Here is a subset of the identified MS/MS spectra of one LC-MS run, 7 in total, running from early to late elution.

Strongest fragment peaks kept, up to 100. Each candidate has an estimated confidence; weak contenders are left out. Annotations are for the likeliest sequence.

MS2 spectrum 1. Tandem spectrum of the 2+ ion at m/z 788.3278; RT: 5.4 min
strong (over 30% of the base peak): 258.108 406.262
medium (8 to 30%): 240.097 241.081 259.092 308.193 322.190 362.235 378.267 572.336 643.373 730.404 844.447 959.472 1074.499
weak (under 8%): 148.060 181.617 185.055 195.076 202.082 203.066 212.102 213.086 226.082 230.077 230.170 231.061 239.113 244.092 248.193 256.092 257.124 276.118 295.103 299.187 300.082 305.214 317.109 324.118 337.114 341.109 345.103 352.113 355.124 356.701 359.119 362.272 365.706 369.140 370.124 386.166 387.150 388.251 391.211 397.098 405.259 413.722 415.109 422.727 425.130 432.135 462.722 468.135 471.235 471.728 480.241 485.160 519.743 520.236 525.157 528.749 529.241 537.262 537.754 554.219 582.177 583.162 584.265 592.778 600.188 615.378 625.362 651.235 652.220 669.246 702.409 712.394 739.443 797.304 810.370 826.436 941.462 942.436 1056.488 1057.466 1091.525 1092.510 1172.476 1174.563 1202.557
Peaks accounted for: y1 148.060 | y2 276.118 | b1 406.262 | b8 1172.476 | y2-H2O 258.108 | y2-NH3 259.092 | y3-H2O 386.166 | y3-NH3 387.150 | b3-H3PO4 572.336 | b4-H3PO4 643.373 | b5-H3PO4 730.404 | b5-H2O 810.370 | b6-H3PO4 844.447 | b7-H3PO4 959.472 | b8-H3PO4 1074.499 | b9-H3PO4 1202.557 | a1 378.267 | SN internal 202.082 | DD-CO internal 203.066 | ND internal 230.077 | DD internal 231.061 | DQ internal 244.092 | QQ internal 257.124 | SND internal 317.109 | NDD internal 345.103 | DDQ internal 359.119 | SNDD internal 432.135 | cleaved tag 305.214
Candidates:
1) [+304.2071]-TPS[+79.9663]ASNDDQQE | high
Modifications: a TMTpro tag on the N-terminus and phosphorylation on S3
Observed mass: 1574.641 Da

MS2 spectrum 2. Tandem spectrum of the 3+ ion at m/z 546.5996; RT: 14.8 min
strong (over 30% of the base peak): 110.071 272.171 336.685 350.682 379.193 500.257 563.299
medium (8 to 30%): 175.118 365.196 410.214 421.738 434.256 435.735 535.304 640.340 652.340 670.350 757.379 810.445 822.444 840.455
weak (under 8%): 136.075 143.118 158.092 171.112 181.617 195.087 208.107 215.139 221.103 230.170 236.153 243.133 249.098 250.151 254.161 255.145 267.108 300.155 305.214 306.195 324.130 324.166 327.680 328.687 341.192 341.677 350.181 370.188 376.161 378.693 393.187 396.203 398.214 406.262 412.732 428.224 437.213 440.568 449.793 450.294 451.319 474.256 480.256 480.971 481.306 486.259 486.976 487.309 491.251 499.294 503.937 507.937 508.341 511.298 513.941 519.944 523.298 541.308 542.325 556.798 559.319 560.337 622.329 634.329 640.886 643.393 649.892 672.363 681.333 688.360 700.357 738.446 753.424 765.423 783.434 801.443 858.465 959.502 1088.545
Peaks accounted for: y1 175.118 | y2 272.171 | b1 434.256 | b2 563.299 | b3 700.357 | b3++ 350.682 | b4 757.379 | b4++ 379.193 | b5++ 435.735 | b6++ 500.257 | b7++ 556.798 | y1-NH3 158.092 | y2-H2O 254.161 | y2-NH3 255.145 | y3-H3PO4 341.192 | y4-H3PO4 428.224 | y5-H3PO4 541.308 | y6-H3PO4 670.350 | y7-H3PO4 783.434 | y8-H3PO4 840.455 | b3-H2O++ 341.677 | b4-H2O++ 370.188 | b6-H2O++ 491.251 | a1 406.262 | a2 535.304 | a3 672.363 | precursor-H3PO4+++ 513.941 | GI-CO internal 143.118 | GI internal 171.112 | HG internal 195.087 | IE-CO internal 215.139 | IE internal 243.133 | EH-H2O internal 249.098 | EH internal 267.108 | GIE internal 300.155 | EHG internal 324.130 | EHGI internal 437.213 | imm(H) 110.071 | cleaved tag 305.214
Candidates:
1) [+304.2071]-EEHGIELSS[+79.9663]PR | high
Modifications: a TMTpro tag on the N-terminus and phosphorylation on S9
Observed mass: 1636.777 Da

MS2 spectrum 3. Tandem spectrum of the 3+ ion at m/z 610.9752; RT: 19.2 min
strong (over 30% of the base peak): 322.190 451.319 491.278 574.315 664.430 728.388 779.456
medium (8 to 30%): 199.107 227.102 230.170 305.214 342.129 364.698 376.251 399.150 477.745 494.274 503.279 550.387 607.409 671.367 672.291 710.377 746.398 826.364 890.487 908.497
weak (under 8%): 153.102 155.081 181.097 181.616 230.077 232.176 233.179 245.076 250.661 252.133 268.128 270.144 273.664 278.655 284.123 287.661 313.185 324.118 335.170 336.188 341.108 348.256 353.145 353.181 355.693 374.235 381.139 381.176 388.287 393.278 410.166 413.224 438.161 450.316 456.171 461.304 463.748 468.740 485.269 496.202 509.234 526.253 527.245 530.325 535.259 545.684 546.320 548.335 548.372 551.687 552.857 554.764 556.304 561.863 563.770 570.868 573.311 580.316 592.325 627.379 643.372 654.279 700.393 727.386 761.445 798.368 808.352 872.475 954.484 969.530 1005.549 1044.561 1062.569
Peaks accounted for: y1 451.319 | y2 550.387 | y3 607.409 | y4 664.430 | y5 779.456 | y6 908.497 | y7 1005.549 | y7++ 503.279 | y8 1062.569 | y9++ 580.316 | b1 376.251 | b2 491.278 | b3 672.291 | b5 826.364 | y5-H2O 761.445 | y6-H2O 890.487 | y7-H2O++ 494.274 | y8-H2O 1044.561 | b3-H3PO4 574.315 | b3-H2O 654.279 | b4-H3PO4 671.367 | b5-H3PO4 728.388 | b5-H2O 808.352 | b7-H3PO4 954.484 | a1 348.256 | a5 798.368 | PG internal 155.081 | PE-CO internal 199.107 | PE internal 227.102 | DGG internal 230.077 | ED internal 245.076 | PGP internal 252.133 | GPE internal 284.123 | PED-H2O internal 324.118 | PED internal 342.129 | PGPE internal 381.176 | GPED internal 399.150 | PEDGG internal 456.171 | PGPED internal 496.202 | cleaved tag 305.214
Candidates:
1) [+304.2071]-ADT[+79.9663]PGPEDGGVK[+304.2071] | very high
Modifications: a TMTpro tag on the N-terminus, phosphorylation on T3 and a TMTpro tag on K12
Observed mass: 1829.904 Da

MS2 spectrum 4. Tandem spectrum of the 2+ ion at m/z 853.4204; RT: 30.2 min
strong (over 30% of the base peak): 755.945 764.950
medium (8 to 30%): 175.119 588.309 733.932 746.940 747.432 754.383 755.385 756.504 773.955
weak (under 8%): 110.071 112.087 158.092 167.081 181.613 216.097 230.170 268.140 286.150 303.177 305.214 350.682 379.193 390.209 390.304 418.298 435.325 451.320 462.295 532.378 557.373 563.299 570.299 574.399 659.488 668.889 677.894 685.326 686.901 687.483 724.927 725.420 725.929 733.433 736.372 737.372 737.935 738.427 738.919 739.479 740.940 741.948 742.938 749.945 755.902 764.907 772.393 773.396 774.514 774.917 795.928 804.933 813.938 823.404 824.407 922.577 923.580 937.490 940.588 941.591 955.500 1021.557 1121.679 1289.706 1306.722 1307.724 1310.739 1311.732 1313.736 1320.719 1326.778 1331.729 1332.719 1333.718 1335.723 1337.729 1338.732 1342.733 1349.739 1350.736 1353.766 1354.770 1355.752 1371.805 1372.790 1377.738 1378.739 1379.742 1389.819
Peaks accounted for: y1 175.119 | y2 303.177 | y3 390.209 | y5 588.309 | b1 418.298 | b2 574.399 | b3 687.483 | y1-NH3 158.092 | y2-NH3 286.150 | y5-H2O 570.299 | y7-H3PO4 754.383 | b2-NH3 557.373 | b4-H3PO4 756.504 | a1 390.304 | a3 659.488 | imm(R-NH3) 112.087 | cleaved tag 305.214
Candidates:
1) [+304.2071]-LRLS[+79.9663]PS[+79.9663]PTSQR | high
Modifications: a TMTpro tag on the N-terminus, phosphorylation on S4 and phosphorylation on S6
Observed mass: 1704.826 Da

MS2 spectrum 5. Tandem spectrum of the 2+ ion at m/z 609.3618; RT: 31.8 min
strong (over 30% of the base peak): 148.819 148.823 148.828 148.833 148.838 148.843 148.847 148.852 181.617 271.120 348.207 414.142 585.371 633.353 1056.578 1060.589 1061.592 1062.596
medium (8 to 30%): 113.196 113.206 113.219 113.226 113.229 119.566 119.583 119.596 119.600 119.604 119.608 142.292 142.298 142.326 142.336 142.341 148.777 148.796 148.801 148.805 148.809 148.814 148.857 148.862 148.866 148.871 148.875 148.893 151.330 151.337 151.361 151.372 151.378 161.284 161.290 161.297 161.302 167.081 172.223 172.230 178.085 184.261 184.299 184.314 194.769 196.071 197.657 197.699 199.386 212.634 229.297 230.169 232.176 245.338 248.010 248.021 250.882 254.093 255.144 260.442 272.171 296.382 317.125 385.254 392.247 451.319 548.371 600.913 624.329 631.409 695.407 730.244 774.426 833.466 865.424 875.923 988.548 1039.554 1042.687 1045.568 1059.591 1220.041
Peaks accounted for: y2 272.171 | y3 385.254 | y5 585.371 | b4 633.353 | b6 833.466 | y2-NH3 255.144
Candidates:
1) [+304.2071]-GGVDVTLPR | high
Modifications: a TMTpro tag on the N-terminus
Observed mass: 1216.709 Da

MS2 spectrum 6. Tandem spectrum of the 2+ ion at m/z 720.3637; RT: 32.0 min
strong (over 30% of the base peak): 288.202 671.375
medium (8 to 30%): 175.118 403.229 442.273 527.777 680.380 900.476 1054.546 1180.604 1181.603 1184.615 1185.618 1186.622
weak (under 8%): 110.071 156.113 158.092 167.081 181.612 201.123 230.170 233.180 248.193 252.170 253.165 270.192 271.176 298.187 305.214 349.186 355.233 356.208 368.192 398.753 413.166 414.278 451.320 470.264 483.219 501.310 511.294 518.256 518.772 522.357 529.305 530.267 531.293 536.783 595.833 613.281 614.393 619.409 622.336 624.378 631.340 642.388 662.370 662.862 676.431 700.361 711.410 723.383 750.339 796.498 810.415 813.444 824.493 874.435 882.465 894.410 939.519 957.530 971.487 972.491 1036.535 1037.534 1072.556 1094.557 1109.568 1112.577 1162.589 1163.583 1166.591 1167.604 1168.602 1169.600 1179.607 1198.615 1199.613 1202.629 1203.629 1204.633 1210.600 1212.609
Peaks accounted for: y1 175.118 | y2 288.202 | y3 403.229 | y4 518.256 | y5 631.340 | b1 442.273 | b2 529.305 | b3 642.388 | y1-NH3 158.092 | y2-H2O 270.192 | y2-NH3 271.176 | y6-H3PO4 700.361 | y7-H3PO4 813.444 | y8-H3PO4 900.476 | b2-H2O 511.294 | b3-H2O 624.378 | b4-H3PO4 711.410 | b4-H3PO4++ 356.208 | b5-H3PO4 824.493 | b6-H3PO4 939.519 | b6-H3PO4++ 470.264 | b7-H3PO4 1054.546 | b7-H3PO4++ 527.777 | a1 414.278 | a2 501.310 | a3 614.393 | precursor-H3PO4++ 671.375 | SL internal 201.123 | imm(H) 110.071 | cleaved tag 305.214
Candidates:
1) [+304.2071]-HSLS[+79.9663]LDDIR | very high
Modifications: a TMTpro tag on the N-terminus and phosphorylation on S4
Observed mass: 1438.713 Da

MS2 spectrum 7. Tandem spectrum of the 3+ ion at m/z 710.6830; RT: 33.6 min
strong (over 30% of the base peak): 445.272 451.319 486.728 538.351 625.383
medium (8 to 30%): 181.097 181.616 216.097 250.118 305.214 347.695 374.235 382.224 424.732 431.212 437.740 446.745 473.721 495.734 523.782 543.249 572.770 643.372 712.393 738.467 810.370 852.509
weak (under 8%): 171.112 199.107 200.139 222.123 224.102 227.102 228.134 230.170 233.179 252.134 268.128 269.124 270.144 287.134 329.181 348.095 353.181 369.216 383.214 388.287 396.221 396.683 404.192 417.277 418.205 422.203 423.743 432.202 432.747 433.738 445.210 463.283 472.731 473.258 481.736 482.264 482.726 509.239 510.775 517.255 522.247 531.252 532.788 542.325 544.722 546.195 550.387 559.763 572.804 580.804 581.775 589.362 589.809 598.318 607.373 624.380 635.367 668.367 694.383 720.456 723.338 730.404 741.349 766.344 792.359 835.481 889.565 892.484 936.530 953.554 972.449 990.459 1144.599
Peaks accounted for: y1 451.319 | y2 538.351 | y3 625.383 | y4 738.467 | y5 852.509 | y6 953.554 | b2 543.249 | b4 741.349 | y3-H2O 607.373 | y4-H2O 720.456 | y5-NH3 835.481 | y6-NH3 936.530 | b2-H3PO4 445.272 | b3-H3PO4 542.325 | b4-H3PO4 643.372 | b4-H2O 723.338 | b5-H3PO4 810.370 | APT-H2O internal 252.134 | ATN-H2O internal 269.124 | APT internal 270.144 | ATN internal 287.134 | TNI internal 329.181 | PTATNI internal 598.318 | cleaved tag 305.214
Candidates:
1) [+304.2071]-S[+79.9663]APTS[+79.9663]PTATNISSK[+304.2071] | high
2) [+304.2071]-S[+79.9663]APTSPT[+79.9663]ATNISSK[+304.2071] | very low
The peaks do not settle the modification site.
Modifications: a TMTpro tag on the N-terminus, phosphorylation on S1, phosphorylation on S5 and a TMTpro tag on K14
Observed mass: 2129.027 Da

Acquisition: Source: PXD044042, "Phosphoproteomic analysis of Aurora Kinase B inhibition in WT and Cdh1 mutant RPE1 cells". Sample species: Homo sapiens. The sample: strain: RPE1; material: cells; tmt mix: wild type and Cdh1 mutant, barasertib and untreated. The digestion used trypsin. Mass spectrometer Orbitrap Eclipse, fragmentation HCD.